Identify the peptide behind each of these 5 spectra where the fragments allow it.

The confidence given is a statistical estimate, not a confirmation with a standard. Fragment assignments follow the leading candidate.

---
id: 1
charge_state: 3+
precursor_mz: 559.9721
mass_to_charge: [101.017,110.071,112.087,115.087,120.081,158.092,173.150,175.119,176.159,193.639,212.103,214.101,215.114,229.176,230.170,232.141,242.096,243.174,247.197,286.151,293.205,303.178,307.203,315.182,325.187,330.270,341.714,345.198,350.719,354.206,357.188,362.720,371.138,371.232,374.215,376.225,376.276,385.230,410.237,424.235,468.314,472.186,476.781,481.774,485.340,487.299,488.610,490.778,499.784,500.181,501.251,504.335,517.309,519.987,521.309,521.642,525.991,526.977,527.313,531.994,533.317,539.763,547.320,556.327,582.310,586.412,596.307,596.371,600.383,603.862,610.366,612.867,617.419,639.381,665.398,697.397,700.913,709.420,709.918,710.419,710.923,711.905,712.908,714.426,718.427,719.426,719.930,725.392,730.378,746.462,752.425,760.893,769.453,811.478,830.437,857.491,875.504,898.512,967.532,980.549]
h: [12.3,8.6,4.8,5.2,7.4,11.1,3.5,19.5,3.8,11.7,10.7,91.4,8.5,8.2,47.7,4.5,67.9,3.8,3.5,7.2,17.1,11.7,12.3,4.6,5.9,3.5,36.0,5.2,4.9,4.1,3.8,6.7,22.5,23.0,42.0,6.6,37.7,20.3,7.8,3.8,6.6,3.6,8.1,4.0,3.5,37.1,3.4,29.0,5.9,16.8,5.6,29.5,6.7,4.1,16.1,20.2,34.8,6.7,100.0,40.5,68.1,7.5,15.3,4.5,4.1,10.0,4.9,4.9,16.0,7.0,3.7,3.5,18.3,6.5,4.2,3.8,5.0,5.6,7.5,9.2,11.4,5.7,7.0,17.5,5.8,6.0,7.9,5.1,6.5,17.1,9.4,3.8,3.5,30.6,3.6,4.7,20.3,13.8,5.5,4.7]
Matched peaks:
mz,ion
175.119,y1 +R
232.141,y2 +G
303.178,y3 +A
374.215,y4 +A
487.299,y5 +L
600.383,y6 +L
714.426,y7 +N
811.478,y8 +P
898.512,y9 +S
193.639,b1 2+ +[TMT6plex]-R
485.340,b2 +V
243.174,b2 2+
307.203,b3 2+ +Q
539.763,b7 2+
596.307,b8 2+ +L
158.092,y1-NH3
215.114,y2-NH3
286.151,y3-NH3
357.188,y4-NH3
697.397,y7-NH3
967.532,y10-H3PO4
468.314,b2-NH3
596.371,b3-NH3
341.714,b4-H3PO4 2+
769.453,b5-H3PO4
385.230,b5-H3PO4 2+
980.549,b7-H3PO4
490.778,b7-H3PO4 2+
547.320,b8-H3PO4 2+
603.862,b9-H3PO4 2+
639.381,b10-H3PO4 2+
527.313,parent-H3PO4 3+
325.187,PNL internal
112.087,imm R-NH3
230.170,whole tag
First choice: [TMT6plex]-RVQS[Phospho]SPNLLAAGR
Posterior probability: 98%
Also possible: none in contention

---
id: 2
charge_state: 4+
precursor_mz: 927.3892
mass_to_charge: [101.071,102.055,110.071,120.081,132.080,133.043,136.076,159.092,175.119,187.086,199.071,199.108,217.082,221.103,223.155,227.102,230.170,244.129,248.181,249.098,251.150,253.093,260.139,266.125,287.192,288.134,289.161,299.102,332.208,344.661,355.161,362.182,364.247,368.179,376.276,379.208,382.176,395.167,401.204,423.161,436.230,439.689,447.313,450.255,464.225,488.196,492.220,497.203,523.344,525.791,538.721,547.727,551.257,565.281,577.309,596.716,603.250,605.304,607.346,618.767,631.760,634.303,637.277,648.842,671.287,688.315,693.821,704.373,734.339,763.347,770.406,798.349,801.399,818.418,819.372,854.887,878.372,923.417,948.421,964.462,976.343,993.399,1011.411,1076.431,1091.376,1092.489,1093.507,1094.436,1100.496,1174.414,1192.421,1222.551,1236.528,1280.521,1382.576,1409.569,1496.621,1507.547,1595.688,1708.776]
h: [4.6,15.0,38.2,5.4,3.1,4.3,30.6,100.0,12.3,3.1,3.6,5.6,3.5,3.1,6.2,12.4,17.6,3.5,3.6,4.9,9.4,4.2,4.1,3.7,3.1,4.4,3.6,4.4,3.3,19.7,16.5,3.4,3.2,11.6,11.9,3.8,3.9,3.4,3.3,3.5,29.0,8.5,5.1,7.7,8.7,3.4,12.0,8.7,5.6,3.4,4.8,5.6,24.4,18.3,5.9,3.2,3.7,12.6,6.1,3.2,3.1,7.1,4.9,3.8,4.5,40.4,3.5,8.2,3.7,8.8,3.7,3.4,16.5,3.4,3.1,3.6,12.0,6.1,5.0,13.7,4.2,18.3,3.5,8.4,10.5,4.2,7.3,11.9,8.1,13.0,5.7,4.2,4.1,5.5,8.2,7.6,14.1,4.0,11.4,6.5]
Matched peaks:
mz,ion
175.119,y1 +R
289.161,y2 +N
436.230,y3 +F
551.257,y4 +D
688.315,y5 +H
344.661,y5 2+
801.399,y6 +I
401.204,y6 2+
964.462,y7 +Y
1093.507,y8 +E
1222.551,y9 +E
1382.576,y10 +C[Carbamidomethyl]
1496.621,y11 +N
1595.688,y12 +V
798.349,y12 2+
1708.776,y13 +L
854.887,y13 2+
923.417,y14 2+ +H
1100.496,y17 2+ +PEQ
287.192,b1 +[TMT6plex]-G
450.255,b2 +Y
565.281,b3 +D
976.343,b6 +S[Phospho]ED
1091.376,b7 +D
1192.421,b8 +T
1507.547,b10 +WE
671.287,y5-NH3
634.303,b4-H3PO4
763.347,b5-H3PO4
878.372,b6-H3PO4
993.399,b7-H3PO4
1174.414,b8-H2O
1280.521,b9-H3PO4
1409.569,b10-H3PO4
199.071,DT-H2O internal
199.108,EP-CO internal
217.082,DT internal
223.155,HL-CO internal
227.102,EP internal
251.150,HL internal
253.093,HD internal
260.139,TW-CO internal
266.125,QH internal
288.134,TW internal
355.161,PEQ internal
379.208,QHL internal
395.167,EQH internal
492.220,PEQH internal
605.304,PEQHL internal
704.373,PEQHLV internal
101.071,imm Q
102.055,imm E
110.071,imm H
120.081,imm F
133.043,imm C(cam)
136.076,imm Y
159.092,imm W
230.170,whole tag
First choice: [TMT6plex]-GYDS[Phospho]EDDTWEPEQHLVNC[Carbamidomethyl]EEYIHDFNR
Posterior probability: 99%
Also possible: none in contention

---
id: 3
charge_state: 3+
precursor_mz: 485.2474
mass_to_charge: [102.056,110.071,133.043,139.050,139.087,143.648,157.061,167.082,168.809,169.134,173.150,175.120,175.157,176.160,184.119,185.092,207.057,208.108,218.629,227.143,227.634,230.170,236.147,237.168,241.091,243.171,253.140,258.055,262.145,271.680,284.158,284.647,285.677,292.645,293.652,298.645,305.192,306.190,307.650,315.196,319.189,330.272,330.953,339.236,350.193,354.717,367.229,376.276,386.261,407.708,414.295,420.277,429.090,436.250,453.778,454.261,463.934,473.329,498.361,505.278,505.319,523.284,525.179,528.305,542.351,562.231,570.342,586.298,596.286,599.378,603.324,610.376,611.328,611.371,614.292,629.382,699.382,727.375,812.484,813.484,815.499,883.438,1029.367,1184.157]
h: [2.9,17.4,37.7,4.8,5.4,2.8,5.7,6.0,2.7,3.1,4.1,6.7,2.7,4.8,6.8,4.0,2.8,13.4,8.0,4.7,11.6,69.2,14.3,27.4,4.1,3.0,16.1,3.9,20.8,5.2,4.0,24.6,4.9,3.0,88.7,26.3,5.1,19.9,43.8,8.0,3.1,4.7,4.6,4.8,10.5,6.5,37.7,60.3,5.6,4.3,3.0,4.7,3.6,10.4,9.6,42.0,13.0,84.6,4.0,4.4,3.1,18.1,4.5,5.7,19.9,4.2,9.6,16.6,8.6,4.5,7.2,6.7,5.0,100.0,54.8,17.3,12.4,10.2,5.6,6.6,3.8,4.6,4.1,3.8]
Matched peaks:
mz,ion
376.276,y1 +K[TMT6plex]
473.329,y2 +P
237.168,y2 2+
367.229,b1 +[TMT6plex]-H
184.119,b1 2+
454.261,b2 +S
227.634,b2 2+
614.292,b3 +C[Carbamidomethyl]
307.650,b3 2+
727.375,b4 +L
407.708,b5 2+ +S
542.351,y3-H3PO4
271.680,y3-H3PO4 2+
629.382,y4-H3PO4
315.196,y4-H3PO4 2+
436.250,b2-H2O
218.629,b2-H2O 2+
596.286,b3-H2O
298.645,b3-H2O 2+
883.438,b6-H3PO4
339.236,a1
586.298,a3
699.382,a4
110.071,imm H
133.043,imm C(cam)
230.170,whole tag
First choice: [TMT6plex]-HSC[Carbamidomethyl]LSS[Phospho]PK[TMT6plex]
Posterior probability: 99%
Also possible: none in contention

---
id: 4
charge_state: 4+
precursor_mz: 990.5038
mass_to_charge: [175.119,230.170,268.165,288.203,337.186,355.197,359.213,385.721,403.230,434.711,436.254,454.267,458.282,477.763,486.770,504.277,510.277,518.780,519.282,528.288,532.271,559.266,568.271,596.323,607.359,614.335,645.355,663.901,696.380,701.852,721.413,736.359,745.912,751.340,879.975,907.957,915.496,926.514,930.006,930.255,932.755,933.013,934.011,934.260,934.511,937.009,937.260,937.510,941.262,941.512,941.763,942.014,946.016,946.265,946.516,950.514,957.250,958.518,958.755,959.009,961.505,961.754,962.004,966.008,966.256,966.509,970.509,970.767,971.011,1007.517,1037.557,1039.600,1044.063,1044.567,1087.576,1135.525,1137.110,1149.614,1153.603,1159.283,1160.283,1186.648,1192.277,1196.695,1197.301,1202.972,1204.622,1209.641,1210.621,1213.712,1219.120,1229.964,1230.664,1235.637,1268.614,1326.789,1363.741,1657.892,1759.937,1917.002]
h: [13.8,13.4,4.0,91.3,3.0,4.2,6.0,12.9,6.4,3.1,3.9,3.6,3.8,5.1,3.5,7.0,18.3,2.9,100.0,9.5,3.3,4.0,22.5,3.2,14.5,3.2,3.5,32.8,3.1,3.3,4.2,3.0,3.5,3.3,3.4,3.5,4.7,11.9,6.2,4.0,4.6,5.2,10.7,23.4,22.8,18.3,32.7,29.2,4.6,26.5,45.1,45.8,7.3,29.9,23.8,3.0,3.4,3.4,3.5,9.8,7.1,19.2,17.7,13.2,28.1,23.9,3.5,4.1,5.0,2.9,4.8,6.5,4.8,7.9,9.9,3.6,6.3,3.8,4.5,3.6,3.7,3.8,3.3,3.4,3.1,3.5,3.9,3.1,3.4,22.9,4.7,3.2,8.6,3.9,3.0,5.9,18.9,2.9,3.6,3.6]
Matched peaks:
mz,ion
175.119,y1 +R
288.203,y2 +L
403.230,y3 +D
532.271,y4 +E
645.355,y5 +I
1213.712,y8 +PNK[TMT6plex]
607.359,y8 2+
1326.789,y9 +I
663.901,y9 2+
721.413,y10 2+ +D
1657.892,y12 +SE
879.975,y13 2+ +T
915.496,y14 2+ +A
1917.002,y15 +S
959.009,y15 2+
1044.063,y17 2+ +GI
696.380,y17 3+
1087.576,y18 2+ +S
1137.110,y19 2+ +V
1186.648,y20 2+ +V
1363.741,y24 2+
359.213,b1 +[TMT6plex]-E
458.282,b2 +V
434.711,b5 2+ +S[Phospho]SR
614.335,b4-H3PO4
385.721,b5-H3PO4 2+
477.763,b7-H3PO4 2+
1135.525,b8-H3PO4
568.271,b8-H3PO4 2+
701.852,b11-H3PO4 2+
966.008,parent-H3PO4 4+
268.165,PGL internal
355.197,PGLS internal
454.267,PGLSV internal
926.514,PNK[TMT6plex]IED internal
230.170,whole tag
966.256,parent-H3PO4 4+ M+1
966.509,parent-H3PO4 4+ M+2
1044.567,y17 2+ M+1
First choice: [TMT6plex]-EVS[Phospho]SRPST[Phospho]PGLSVVSGISATSEDIPNK[TMT6plex]IEDLR
Posterior probability: 50%
Also possible: [TMT6plex]-EVSS[Phospho]RPST[Phospho]PGLSVVSGISATSEDIPNK[TMT6plex]IEDLR (30%); [TMT6plex]-EVS[Phospho]SRPSTPGLS[Phospho]VVSGISATSEDIPNK[TMT6plex]IEDLR (10%); [TMT6plex]-EVSS[Phospho]RPSTPGLS[Phospho]VVSGISATSEDIPNK[TMT6plex]IEDLR (5%)

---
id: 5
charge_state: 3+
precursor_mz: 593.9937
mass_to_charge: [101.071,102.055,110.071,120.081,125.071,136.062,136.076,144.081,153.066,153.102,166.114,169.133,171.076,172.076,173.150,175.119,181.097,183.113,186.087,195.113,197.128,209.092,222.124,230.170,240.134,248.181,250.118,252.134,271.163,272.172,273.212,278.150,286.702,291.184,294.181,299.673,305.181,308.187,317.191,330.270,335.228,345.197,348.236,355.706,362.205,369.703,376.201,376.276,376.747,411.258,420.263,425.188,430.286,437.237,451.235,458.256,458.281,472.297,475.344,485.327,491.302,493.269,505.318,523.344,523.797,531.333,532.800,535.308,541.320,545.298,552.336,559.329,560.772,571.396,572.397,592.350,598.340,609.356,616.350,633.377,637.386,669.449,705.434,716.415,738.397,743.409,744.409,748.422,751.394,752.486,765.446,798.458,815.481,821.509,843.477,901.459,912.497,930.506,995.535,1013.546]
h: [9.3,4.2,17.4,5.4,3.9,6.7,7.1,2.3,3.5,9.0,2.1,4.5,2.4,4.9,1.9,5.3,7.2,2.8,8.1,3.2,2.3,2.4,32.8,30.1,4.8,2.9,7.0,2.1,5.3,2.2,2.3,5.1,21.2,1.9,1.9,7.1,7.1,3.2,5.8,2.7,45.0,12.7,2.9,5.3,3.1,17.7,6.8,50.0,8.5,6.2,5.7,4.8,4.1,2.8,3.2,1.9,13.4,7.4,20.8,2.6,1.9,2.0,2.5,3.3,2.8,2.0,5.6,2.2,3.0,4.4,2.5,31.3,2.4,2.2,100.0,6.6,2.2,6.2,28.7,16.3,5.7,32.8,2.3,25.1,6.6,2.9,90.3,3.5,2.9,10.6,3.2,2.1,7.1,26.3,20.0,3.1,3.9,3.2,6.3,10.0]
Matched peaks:
mz,ion
376.276,y1 +K[TMT6plex]
475.344,y2 +V
572.397,y3 +P
286.702,y3 2+
669.449,y4 +P
335.228,y4 2+
345.197,b1 +[TMT6plex]-D
458.281,b2 +L
559.329,b3 +T
616.350,b4 +G
744.409,b5 +Q
843.477,b6 +V
930.506,b7 +S
752.486,y5-H3PO4
376.747,y5-H3PO4 2+
420.263,y6-H3PO4 2+
541.320,b3-H2O
598.340,b4-H2O
912.497,b7-H2O
1013.546,b8-H3PO4
430.286,a2
531.333,a3
716.415,a5
815.481,a6
169.133,PV-CO internal
186.087,GQ internal
195.113,PP internal
197.128,PV internal
294.181,PPV internal
101.071,imm Q
230.170,whole tag
First choice: [TMT6plex]-DLTGQVST[Phospho]PPVK[TMT6plex]
Posterior probability: 98%
Also possible: none in contention

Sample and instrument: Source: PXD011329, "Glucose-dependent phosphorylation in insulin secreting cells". The sample material stems from Rattus norvegicus. RIPA lysis, TCEP reduction, iodoacetamide alkylation, methanol/chloroform precipitation, trypsin/LysC digestion, TMT10plex labelling and pooling, TiO2 phosphopeptide enrichment; nano RP-LC MS/MS on an LTQ Orbitrap Elite with C18 PepMap columns. The digest was prepared with trypsin. The measurements were made on LTQ Orbitrap Elite.